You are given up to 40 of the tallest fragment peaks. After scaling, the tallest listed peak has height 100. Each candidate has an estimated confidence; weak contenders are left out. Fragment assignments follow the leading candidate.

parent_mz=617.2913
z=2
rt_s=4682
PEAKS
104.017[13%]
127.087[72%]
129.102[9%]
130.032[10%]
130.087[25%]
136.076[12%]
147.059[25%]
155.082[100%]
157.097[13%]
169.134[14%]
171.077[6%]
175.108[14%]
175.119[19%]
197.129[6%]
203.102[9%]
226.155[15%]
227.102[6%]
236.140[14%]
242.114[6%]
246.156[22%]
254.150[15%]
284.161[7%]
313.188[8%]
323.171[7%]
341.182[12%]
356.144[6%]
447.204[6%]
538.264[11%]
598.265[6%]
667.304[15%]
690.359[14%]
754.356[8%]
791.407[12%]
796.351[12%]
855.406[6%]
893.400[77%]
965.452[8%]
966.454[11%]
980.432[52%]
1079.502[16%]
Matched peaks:
155.082,b2+
893.400,y7+
127.087,a2+
980.432,y8+
246.156,y2+
175.119,y1+
1079.502,y9+
226.155,a3+
254.150,b3+
667.304,y5+
236.140,b3-H2O+
169.134,internal-PV-CO
136.076,imm Y
796.351,y6+
341.182,b4+
538.264,y4+
313.188,a4+
323.171,b4-H2O+
284.161,internal-PVS
447.204,y7++
197.129,internal-PV
227.102,internal-PE
356.144,internal-PEE
Best match: GPVSPEEYEAR
Confidence: secure
Modifications: none
Mass error: +0.6 ppm
Share of listed intensity explained: 73%
Protein: RNA polymerase sigma factor RpoD (rpoD, A0A0H3LP30)
Residues: 110-120
Precursor neutral mass: 1232.568 Da

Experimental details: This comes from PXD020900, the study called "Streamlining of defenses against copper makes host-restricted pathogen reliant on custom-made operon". The sample originates from Bordetella bronchiseptica. Sample conditions: material: cells; medium: Stainer-Scholte medium. The protein sample was treated with trypsin for digestion. Acquired on Q Exactive.